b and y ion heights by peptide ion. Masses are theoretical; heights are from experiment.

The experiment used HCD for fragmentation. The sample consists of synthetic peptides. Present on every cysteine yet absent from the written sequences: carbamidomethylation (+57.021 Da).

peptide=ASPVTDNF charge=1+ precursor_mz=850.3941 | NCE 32
166.0863	9	y1
256.1292	26	b3
280.1292	43	y2
355.1976	24	b4
456.2453	13	b5
496.2038	35	y4
692.3250	100	y6

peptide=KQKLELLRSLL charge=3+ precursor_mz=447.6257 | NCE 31
132.1019	60	y1
245.1860	4	y2
257.1608	12	b2
314.1949	5	b5²⁺
357.7473	5	y6²⁺
370.7369	7	b6²⁺
385.2558	7	b3
488.3191	46	y4
498.3398	4	b4
505.3295	5	b8²⁺
542.8581	11	y9²⁺
548.8455	14	b9²⁺
601.4032	100	y5
605.3875	33	b10²⁺
606.8873	11	y10²⁺
627.3824	7	b5
714.4872	61	y6
740.4665	4	b6
843.5298	23	y7
956.6139	12	y8

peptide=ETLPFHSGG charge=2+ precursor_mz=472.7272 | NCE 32
133.0608	4	y2
220.0928	5	y3
231.0975	14	b2
301.1401	66	y6²⁺
357.1517	55	y4
357.6821	3	y7²⁺
504.2201	23	y5
601.2729	100	y6
714.3569	14	y7

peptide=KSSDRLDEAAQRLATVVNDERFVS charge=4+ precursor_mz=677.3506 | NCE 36
106.0499	17	y1
205.1183	4	y2
216.1343	3	b2
287.6508	1	b5²⁺
344.1928	1	b6²⁺
401.7063	9	b7²⁺
418.1932	3	b4
453.2321	4	b12³⁺
466.2276	3	b8²⁺
508.2878	8	y4
514.6059	3	b14³⁺
537.2647	3	b10²⁺
548.2885	10	b15³⁺
581.3112	8	b16³⁺
614.3340	3	b17³⁺
637.3304	51	y5
652.3483	3	b18³⁺
679.3445	3	b12²⁺
735.8866	3	b13²⁺
752.3574	17	y6
763.7364	9	y20³⁺
771.4052	9	b14²⁺
785.7386	6	b21³⁺
802.0787	4	y21³⁺
802.4053	6	b7
817.4365	3	y14²⁺
821.9290	21	b15²⁺
831.0894	27	y22³⁺
834.7614	5	b22³⁺
852.9550	5	y15²⁺
860.1000	100	y23³⁺
866.4003	35	y7
871.4632	27	b16²⁺
888.4736	9	y16²⁺
920.9974	5	b17²⁺
952.9949	10	y17²⁺
965.4687	12	y8
1073.5222	5	b10

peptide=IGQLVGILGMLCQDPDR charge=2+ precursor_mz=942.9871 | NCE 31
171.1128	4	b2
175.1190	18	y1
299.1714	74	b3
387.1987	71	y3
412.2554	23	b4
502.2256	6	y4
511.3239	9	b5
568.3453	13	b6
630.2842	6	y5
681.4294	11	b7
790.3148	17	y6
794.5134	2	b8
903.3989	15	y7
1034.4393	16	y8
1091.4608	85	y9
1204.5449	72	y10
1317.6290	15	y11
1374.6504	100	y12
1473.7189	25	y13
1586.8029	6	y14

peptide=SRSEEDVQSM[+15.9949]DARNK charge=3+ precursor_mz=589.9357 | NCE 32
147.1128	2	y1
244.1404	1	b2
244.6506	4	y4²⁺
261.1557	2	y2
352.6459	7	b6²⁺
375.6818	3	y6²⁺
402.1801	6	b7²⁺
417.2568	2	y3
419.1978	10	y7²⁺
460.2150	4	b4
466.2094	3	b8²⁺
483.2271	5	y8²⁺
488.2939	10	y4
509.7254	2	b9²⁺
532.7613	9	y9²⁺
589.2576	6	b5
590.2748	100	y10²⁺
603.3209	13	y5
704.2845	74	b6
750.3563	8	y6
754.3257	3	b13²⁺
762.8334	3	y13²⁺
803.3530	32	b7
811.3472	3	b14²⁺
837.3883	24	y7
931.4116	11	b8
965.4469	5	y8
1018.4436	1	b9

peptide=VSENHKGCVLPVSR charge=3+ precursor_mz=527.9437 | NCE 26
175.1190	2	y1
187.1077	10	b2
229.6397	17	y4²⁺
262.1510	1	y2
286.1818	3	y5²⁺
361.2194	3	y3
456.7032	8	b8²⁺
458.2722	100	y4
506.2375	21	b9²⁺
508.2895	4	y9²⁺
562.7795	35	b10²⁺
567.2521	2	b5
571.3562	18	y5
576.8190	8	y10²⁺
633.8404	19	y11²⁺
670.4246	5	y6
695.3471	3	b6
698.3617	42	y12²⁺
741.8777	62	y13²⁺
887.4767	7	y8
912.3992	3	b8
1011.4677	4	b9
1015.5717	1	y9
1124.5518	3	b10

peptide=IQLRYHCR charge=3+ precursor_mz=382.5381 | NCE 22
175.1190	1	y1
242.1499	5	b2
335.1496	2	y2
396.1901	3	y5²⁺
452.7321	69	y6²⁺
516.7614	100	y7²⁺

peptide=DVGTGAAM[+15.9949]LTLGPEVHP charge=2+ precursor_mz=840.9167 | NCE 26
116.0706	4	y1
215.1026	12	b2
253.1295	20	y2
272.1241	8	b3
352.1979	4	y3
373.1718	13	b4
430.1932	6	b5
501.2303	18	b6
572.2675	15	b7
578.2933	33	y5
635.3148	100	y6
654.8345	7	y13²⁺
705.3583	14	y14²⁺
719.3029	16	b8
733.8690	43	y15²⁺
748.3988	41	y7
783.3851	6	b16²⁺
849.4465	58	y8
933.4346	10	b10
962.5306	35	y9
1046.5187	13	b11
1103.5402	7	b12
1109.5659	32	y10
1180.6030	34	y11
1251.6401	11	y12
1308.6616	17	y13
1466.7308	3	y15